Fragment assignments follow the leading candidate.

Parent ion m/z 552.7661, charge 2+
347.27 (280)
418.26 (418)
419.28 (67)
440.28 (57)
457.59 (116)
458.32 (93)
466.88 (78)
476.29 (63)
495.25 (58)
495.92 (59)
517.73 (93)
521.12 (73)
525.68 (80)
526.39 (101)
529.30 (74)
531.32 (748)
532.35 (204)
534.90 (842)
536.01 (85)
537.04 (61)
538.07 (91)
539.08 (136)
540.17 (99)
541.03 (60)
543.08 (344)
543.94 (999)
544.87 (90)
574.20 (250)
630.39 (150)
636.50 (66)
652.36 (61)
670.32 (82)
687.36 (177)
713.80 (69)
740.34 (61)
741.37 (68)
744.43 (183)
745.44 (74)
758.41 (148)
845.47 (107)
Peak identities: {"y3+ +GDR": 347.27, "y4+ +A": 418.26, "y5+ +L": 531.32, "y6+ +V": 630.39, "y7+ +N": 744.43, "y8+ +T": 845.47, "y9++ +S": 466.88, "y10++ +G": 495.25, "b6+": 574.20, "b7+ +L": 687.36, "b8+ +A": 758.41, "b7-NH3+": 670.32, "b8-H2O+": 740.34, "b8-NH3+": 741.37, "parent-H2O++": 543.94, "y4+ iso1": 419.28, "y5+ iso1": 532.35, "y7+ iso1": 745.44}
Sequence: DGSTNVLAGDR (confidence 99%)
Error: -2.8 ppm; Intensity explained: 60%; Bonds covered: 8 of 10; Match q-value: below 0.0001; Order not fixed by the main ion series: G9-R11

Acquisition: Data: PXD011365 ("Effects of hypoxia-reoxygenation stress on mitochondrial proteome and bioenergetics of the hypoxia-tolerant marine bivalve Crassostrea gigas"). Sample species: Magallana gigas. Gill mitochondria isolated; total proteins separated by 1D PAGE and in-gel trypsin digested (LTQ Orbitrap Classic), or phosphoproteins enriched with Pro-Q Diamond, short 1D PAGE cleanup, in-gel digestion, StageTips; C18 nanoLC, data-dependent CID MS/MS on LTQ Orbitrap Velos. Sample details: material: gill mitochondria; extract: phosphoprotein-enriched mitochondrial proteins. Protease for the digest: trypsin. Low-resolution MS/MS; allow 0.5 m/z on fragment masses.